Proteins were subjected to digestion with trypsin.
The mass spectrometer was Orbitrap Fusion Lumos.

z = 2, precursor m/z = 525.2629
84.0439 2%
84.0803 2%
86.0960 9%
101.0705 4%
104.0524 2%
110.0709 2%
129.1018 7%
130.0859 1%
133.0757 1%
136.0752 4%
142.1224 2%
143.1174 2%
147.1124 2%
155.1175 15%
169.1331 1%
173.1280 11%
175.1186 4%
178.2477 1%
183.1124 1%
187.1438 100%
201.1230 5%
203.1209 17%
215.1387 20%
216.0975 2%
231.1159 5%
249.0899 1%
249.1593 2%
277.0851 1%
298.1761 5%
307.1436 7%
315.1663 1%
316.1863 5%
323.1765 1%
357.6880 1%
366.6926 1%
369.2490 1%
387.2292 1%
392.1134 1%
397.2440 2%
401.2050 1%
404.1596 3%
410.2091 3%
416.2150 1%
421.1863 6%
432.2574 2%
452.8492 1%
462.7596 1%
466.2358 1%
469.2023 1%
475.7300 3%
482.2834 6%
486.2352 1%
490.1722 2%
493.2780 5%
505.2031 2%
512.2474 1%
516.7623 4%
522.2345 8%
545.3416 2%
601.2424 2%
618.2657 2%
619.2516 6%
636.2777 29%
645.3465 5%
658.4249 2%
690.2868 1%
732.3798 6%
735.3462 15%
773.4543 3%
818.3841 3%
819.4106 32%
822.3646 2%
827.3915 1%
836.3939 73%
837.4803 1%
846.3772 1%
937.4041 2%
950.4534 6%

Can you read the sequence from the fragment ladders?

Neutral mass 1048.511 Da (precursor m/z 525.2629, 2+).

Beginning at water plus a proton (19.018), read the y ions from the C-terminus:
y1 175.1186: +156.1008 = R
y 482.2834: +307.1648 = a gap, not read here
y 645.3465: +163.0631 = Y
y 732.3798: +87.0333 = S
y 819.4106: +87.0308 = S
y 950.4534: +131.0428 = M
Mass difference, last y ion to MH+: 99.07 = V

Sequence with mass gaps: VMSSY[gap 307.1648]R.

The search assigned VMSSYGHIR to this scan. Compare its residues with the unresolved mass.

The gap of 307.1648 is GHI, calculated 307.164.
Calculated mass 1048.512 Da; observed 1048.511 Da.

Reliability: confident
Fragment annotation:
| m/z | ion |
|---|---|
| 86.0960 | immonium L/I |
| 104.0524 | immonium M |
| 110.0709 | immonium H |
| 136.0752 | immonium Y |
| 175.1186 | y_1 |
| 203.1209 | a_2 |
| 231.1159 | b_2 |
| 323.1765 | y_5^2 |
| 357.6880 | y_6-H2O^2 |
| 366.6926 | y_6^2 |
| 401.2050 | y_7-H2O^2 |
| 410.2091 | y_7^2 |
| 475.7300 | y_8^2 |
| 482.2834 | y_4 |
| 645.3465 | y_5 |
| 732.3798 | y_6 |
| 819.4106 | y_7 |
| 950.4534 | y_8 |
Probably co-isolated: TITVNTNC(cam)K/2 at m/z 525.76, with y_1 147.1124, b_2 215.1387, y_2 307.1436, b_3 316.1863, y_3 421.1863, y_4 522.2345, y_5 636.2777, y_6 735.3462, y_7 836.3939